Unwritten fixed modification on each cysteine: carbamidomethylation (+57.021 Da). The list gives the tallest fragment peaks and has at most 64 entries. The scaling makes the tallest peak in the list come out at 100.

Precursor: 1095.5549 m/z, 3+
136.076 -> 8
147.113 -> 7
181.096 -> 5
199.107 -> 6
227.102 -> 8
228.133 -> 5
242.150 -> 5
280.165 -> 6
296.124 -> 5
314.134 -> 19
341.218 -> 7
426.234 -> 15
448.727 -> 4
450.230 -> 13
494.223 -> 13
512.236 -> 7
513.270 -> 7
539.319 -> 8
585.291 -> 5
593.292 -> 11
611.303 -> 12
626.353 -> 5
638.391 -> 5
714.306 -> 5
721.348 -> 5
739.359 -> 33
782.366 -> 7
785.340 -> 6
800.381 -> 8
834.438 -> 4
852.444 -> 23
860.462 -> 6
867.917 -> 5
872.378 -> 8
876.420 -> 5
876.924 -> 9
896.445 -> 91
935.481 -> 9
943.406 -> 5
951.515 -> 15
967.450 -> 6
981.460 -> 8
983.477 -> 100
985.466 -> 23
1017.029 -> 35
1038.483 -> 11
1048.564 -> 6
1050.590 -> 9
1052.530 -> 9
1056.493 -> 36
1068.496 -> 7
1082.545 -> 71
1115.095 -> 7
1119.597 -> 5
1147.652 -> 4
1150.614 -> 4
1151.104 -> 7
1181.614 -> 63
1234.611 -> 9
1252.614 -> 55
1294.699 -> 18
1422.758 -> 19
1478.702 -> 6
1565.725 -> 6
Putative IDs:
  IASPSEGSAGQAPVPESPTVQIVVSPSYVSTSR | probable, 90%
PTMs: none
Chemical formula: C142H230N38O51
Monoisotopic mass: 3283.6572 Da
Explained intensity: 72%
Bond coverage: 14 of 32
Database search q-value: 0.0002
Protein match: Uncharacterized protein (TGRH88_050710, A0A7J6JX58)
Location: 3031-3063
Organism: Toxoplasma gondii
Observed mass: 3283.643 Da
Interpreted peaks: [(136.08, "Imm-Y"), (181.10, "internal PT-18"), (199.11, "internal PT"), (227.10, "internal PE"), (228.13, "internal VQ"), (242.15, "internal QI"), (296.12, "internal PSE-18"), (314.13, "internal PSE"), (341.22, "internal VQI"), (426.23, "internal PTVQ"), (448.73, "y8^2"), (450.23, "y4"), (512.24, "internal PESPT"), (539.32, "internal PTVQI"), (585.29, "b6"), (611.30, "internal PESPTV"), (782.37, "b9-18"), (800.38, "b9"), (860.46, "y16^2"), (896.45, "y8"), (967.45, "b11-18"), (983.48, "y9"), (1017.03, "y19^2"), (1038.48, "b12-18"), (1056.49, "b12"), (1082.55, "y10"), (1115.10, "y21^2"), (1150.61, "y22^2"), (1181.61, "y11"), (1234.61, "b14-18"), (1252.61, "b14"), (1294.70, "y12"), (1422.76, "y13"), (1478.70, "b16")]

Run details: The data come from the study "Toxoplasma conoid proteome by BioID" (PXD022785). The biological source of the sample is Toxoplasma gondii RH. The study sought to identify conoid-associated proteins in Toxoplasma gondii tachyzoites by proximity biotinylation (BioID). Three apical bait proteins (SAS6L, RNG2, MORN3) were fused to the biotin ligase BirA*, and streptavidin-enriched proteins were compared with those from the untagged parental line by label-free spectral counting. About 2 billion tachyzoites given 150 µM biotin for 24 h, lysed in RIPA, streptavidin magnetic bead enrichment, on-bead trypsin digestion, C18 desalting; nano-UPLC C18 30-min gradient, Q Exactive DDA top-20 HCD, positive mode. Sample conditions: strain: RH Δku80 TATi; material: tachyzoites; treatment: biotin; dose: 150 µM; time: 24 h; medium: ED1 medium in human foreskin fibroblasts; extract: streptavidin pulldown. The proteins underwent trypsin digestion. The instrument was Q Exactive.